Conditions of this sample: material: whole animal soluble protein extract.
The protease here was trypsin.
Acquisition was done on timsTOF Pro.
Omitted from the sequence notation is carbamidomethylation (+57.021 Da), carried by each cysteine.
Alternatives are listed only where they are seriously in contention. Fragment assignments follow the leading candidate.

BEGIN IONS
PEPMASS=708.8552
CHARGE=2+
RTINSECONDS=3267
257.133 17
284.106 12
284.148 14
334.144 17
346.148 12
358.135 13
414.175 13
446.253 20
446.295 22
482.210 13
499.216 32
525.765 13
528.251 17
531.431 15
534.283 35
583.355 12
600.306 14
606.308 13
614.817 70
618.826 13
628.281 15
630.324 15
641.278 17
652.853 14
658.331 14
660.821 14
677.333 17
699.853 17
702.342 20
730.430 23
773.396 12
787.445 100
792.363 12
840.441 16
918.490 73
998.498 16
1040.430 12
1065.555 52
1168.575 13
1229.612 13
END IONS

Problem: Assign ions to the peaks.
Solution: 446.295 [y4]; 583.355 [y5 +H]; 730.430 [y6 +F]; 787.445 [y7 +G]; 918.490 [y8 +M]; 1065.555 [y9 +F]; 614.817 [y10++ +Y]; 658.331 [y11++ +S]; 499.216 [b4]; 606.308 [y10-NH3++]; 334.144 [b3-H2O]; 1040.430 [b9-H2O]; 699.853 [parent-H2O++]

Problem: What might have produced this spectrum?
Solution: TSYFMGFHSVLK, firm

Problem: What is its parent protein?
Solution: Niemann-Pick C1 protein (EDS130_LOCUS22328, A0A814SEZ3, Adineta ricciae), residues 1816 to 1827; it is shared, with other genes numbering 2.

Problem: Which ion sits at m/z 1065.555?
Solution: mz=1065.555; ion=y9; description=the last 9 residues (FMGFHSVLK), charge 1+